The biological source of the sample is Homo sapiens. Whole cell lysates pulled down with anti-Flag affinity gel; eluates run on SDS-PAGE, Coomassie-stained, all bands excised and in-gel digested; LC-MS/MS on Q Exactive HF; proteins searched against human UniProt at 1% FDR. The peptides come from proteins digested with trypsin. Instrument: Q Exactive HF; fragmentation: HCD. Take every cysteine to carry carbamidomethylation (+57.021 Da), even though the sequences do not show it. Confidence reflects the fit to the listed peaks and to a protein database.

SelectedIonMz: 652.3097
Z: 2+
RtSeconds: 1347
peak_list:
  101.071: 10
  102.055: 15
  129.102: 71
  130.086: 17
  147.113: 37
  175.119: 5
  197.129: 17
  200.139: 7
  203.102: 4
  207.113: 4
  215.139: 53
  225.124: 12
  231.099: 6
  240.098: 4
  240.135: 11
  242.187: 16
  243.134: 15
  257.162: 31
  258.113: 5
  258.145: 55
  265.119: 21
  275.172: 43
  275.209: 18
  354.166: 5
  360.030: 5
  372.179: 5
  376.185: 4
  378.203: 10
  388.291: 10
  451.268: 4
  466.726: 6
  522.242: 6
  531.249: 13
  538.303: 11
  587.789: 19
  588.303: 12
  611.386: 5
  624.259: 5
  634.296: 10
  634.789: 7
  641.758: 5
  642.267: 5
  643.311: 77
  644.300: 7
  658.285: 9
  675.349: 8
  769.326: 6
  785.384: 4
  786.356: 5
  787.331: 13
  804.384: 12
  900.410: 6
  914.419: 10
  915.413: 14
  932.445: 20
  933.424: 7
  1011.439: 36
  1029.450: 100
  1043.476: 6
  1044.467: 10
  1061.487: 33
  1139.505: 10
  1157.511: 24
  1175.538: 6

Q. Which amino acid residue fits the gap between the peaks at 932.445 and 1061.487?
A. The spacing comes out at 129.042. That corresponds to glutamate (E), residue mass 129.043.

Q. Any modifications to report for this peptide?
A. None to report.

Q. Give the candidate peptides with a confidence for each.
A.
#1 ELEQEREDQK - 99%

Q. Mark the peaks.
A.
* 101.071 = immonium Q
* 102.055 = a1
* 129.102 = y1-18
* 130.086 = y1-17
* 147.113 = y1
* 215.139 = a2
* 225.124 = b2-18
* 243.134 = b2
* 257.162 = y2-18
* 258.145 = y2-17
* 275.172 = y2
* 354.166 = b3-18
* 372.179 = b3
* 466.726 = y7^2
* 522.242 = y8-18^2
* 531.249 = y8^2
* 587.789 = y9^2
* 643.311 = precursor-18^2
* 675.349 = y5
* 785.384 = b6
* 804.384 = y6
* 914.419 = b7
* 915.413 = y7-17
* 932.445 = y7
* 1011.439 = b8-18
* 1029.450 = b8
* 1043.476 = y8-18
* 1044.467 = y8-17
* 1061.487 = y8
* 1139.505 = b9-18
* 1157.511 = b9

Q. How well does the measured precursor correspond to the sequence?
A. Compared with the calculated m/z (652.3099), the error amounts to -0.2 ppm.

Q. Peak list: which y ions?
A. y1, y2, y5, y6, y7, y8 and y9.